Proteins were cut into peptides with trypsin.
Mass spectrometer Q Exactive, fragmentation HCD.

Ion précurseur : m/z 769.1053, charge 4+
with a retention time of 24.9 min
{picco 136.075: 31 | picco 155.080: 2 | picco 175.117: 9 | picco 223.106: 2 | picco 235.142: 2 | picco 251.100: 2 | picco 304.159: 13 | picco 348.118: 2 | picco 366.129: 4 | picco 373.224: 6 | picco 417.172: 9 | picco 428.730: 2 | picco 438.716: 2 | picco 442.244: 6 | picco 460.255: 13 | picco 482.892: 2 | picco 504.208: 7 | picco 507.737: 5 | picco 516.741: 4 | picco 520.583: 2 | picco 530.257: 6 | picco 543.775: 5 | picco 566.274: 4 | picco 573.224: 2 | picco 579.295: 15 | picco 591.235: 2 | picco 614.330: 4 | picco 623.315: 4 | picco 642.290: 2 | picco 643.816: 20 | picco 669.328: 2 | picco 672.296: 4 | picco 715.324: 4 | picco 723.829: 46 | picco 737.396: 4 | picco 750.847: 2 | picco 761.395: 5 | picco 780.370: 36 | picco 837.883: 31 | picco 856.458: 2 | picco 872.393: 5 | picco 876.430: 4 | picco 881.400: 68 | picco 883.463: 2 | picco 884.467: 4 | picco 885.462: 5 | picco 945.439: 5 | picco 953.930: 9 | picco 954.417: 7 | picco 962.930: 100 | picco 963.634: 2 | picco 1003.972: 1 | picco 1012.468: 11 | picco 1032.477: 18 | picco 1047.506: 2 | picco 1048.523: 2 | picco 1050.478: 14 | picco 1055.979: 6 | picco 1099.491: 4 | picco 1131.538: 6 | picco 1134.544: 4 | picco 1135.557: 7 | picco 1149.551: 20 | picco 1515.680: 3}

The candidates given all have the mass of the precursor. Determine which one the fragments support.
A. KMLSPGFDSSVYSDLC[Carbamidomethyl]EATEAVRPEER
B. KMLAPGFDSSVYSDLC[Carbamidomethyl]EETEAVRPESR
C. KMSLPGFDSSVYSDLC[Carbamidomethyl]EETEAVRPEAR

A, i.e. KMLSPGFDSSVYSDLC[Carbamidomethyl]EATEAVRPEER. Matched b and y fragment ions: 26 for A, 2 for B and 21 for C.

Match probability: 0.99
Peak assignments: 175.117: y1, 304.159: y2, 530.257: y4, 856.458: y7, 428.730: y7^2, 543.775: y9^2, 579.295: y10^2, 643.816: y11^2, 723.829: y12^2, 482.892: y12^3, 780.370: y13^2, 520.583: y13^3, 837.883: y14^2, 881.400: y15^2, 962.930: y16^2, 642.290: y16^3, 1012.468: y17^2, 1055.979: y18^2, 1099.491: y19^2, 373.224: b3, 460.255: b4, 614.330: b6, 761.395: b7, 438.716: b8^2, 1050.478: b10, 1149.551: b11, 669.328: y5-17, 872.393: y15-18^2, 953.930: y16-18^2, 954.417: y16-17^2, 442.244: b4-18, 945.439: b9-18, 1032.477: b10-18, 516.741: b10-18^2, 1131.538: b11-18, 566.274: b11-18^2, 155.080: internal PG, 223.106: internal YS-28, 251.100: internal YS, 348.118: internal YSD-18, 366.129: internal YSD, 417.172: internal PGFD, 504.208: internal PGFDS, 591.235: internal PGFDSS, 136.075: imm(Y)